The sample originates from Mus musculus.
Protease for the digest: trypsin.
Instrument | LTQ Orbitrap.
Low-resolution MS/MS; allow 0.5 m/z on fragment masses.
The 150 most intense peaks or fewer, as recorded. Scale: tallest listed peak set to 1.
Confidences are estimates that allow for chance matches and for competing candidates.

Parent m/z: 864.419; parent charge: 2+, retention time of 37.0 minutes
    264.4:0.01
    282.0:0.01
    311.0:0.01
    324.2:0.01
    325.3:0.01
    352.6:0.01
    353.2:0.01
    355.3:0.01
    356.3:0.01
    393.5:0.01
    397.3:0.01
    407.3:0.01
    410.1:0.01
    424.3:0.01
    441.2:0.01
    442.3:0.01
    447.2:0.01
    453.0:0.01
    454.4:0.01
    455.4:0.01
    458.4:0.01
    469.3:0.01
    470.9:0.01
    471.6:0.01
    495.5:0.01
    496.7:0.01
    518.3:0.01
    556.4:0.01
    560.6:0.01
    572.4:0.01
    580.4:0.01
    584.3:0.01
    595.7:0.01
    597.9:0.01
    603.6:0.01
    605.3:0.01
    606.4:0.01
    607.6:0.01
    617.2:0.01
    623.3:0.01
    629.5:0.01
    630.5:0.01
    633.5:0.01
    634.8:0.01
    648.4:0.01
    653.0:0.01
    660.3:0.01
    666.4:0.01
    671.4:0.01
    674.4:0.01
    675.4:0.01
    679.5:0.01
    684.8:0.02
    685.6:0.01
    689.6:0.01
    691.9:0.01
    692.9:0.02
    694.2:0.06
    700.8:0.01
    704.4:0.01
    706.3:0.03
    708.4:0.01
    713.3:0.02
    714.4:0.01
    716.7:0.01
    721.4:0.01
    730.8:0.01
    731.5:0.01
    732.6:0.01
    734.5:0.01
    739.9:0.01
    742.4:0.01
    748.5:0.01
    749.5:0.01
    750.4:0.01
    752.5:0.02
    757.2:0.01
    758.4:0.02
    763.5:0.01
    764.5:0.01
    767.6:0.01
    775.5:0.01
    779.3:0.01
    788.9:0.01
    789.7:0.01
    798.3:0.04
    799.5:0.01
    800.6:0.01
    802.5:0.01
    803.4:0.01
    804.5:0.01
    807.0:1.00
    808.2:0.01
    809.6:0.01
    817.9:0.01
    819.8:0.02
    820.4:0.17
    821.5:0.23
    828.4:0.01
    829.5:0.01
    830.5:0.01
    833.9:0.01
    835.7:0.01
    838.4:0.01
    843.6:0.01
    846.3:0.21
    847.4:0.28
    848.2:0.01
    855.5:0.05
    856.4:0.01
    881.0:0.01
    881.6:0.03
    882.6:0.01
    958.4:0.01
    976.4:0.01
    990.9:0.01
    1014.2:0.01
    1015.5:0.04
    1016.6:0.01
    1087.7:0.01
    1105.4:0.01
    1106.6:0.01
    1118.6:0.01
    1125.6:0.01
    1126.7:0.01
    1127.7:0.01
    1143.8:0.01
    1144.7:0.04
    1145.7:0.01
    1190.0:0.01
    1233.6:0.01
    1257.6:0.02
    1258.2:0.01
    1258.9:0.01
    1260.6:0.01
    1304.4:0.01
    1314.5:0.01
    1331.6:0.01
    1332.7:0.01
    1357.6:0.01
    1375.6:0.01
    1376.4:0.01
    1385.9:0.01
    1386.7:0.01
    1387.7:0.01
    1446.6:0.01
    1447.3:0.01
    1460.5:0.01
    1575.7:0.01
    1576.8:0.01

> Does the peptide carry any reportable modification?
Yes, as follows: a heavy SILAC label on K7 and a heavy SILAC label on K15.

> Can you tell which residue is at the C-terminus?
Lysine, i.e. K.

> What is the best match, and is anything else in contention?
  DPEEIEK[Label:13C(6)]EEQAAAEK[Label:13C(6)] (confidence 0.99)

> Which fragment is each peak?
807.0 = y14^2+; 847.4 = b7; 694.2 = y12^2+; 855.5 = precursor-H2O^2+; 1015.5 = y9; 1144.7 = y10; 881.6 = y8; 713.3 = b6; 684.8 = y12-H2O^2+; 1016.6 = y9 iso1; 714.4 = b6 iso1; 882.6 = y8 iso1; 1145.7 = y10 iso1

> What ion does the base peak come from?
The ion y14^2+ gives the peak at m/z 807.0; it corresponds to the last 14 residues (PEEIEKEEQAAAEK), charge 2+.

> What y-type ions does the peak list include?
y8, y9, y10, y12 and y14.